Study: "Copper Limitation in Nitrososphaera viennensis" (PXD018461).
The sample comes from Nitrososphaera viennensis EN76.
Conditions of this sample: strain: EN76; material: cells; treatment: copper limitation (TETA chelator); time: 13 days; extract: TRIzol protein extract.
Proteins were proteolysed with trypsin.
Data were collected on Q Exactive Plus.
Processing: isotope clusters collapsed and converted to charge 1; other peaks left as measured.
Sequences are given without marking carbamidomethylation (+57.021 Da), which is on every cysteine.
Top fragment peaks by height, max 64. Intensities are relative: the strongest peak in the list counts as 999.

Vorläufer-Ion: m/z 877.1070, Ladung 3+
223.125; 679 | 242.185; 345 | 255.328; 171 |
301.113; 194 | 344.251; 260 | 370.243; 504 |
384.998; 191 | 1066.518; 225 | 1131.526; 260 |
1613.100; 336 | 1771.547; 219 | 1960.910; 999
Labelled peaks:
1960.910  y17
242.185  b2
370.243  b3
Proposed peptide: LKQEAVAQYNHALEEGRMEDAVK [uncertain, 60%]
Measured neutral mass: 2628.299 Da